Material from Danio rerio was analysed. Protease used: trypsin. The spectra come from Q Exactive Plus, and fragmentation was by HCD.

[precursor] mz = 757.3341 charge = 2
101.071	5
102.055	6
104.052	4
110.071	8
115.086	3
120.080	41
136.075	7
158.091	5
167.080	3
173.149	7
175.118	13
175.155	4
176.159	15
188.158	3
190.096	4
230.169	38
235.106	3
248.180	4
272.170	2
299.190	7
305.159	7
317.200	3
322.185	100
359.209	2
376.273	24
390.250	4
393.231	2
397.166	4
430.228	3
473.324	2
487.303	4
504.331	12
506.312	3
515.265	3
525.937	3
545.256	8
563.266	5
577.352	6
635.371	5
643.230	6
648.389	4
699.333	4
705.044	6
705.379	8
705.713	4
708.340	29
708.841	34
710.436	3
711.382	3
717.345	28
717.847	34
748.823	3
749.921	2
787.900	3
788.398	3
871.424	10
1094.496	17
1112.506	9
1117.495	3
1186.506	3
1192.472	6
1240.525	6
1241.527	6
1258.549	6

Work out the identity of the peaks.
175.118 (y1), 322.185 (y2), 871.424 (y7), 1117.495 (y9), 397.166 (b1), 643.230 (b3), 1192.472 (b8), 158.091 (y1-NH3), 305.159 (y2-NH3), 430.228 (b2-H3PO4), 545.256 (b3-H3PO4), 1094.496 (b8-H3PO4), 708.340 (prec-H3PO4 2+), 235.106 (SF internal), 104.052 (imm M), 120.080 (imm F), 230.169 (whole tag), 708.841 (prec-H3PO4 2+ isotope)

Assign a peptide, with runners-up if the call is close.
* [TMT6plex]-S[Phospho]MDLSSFDFR: 99%

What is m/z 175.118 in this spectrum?
You are looking at y1 at m/z 175.118, which corresponds to the last residue (R), charge 1+.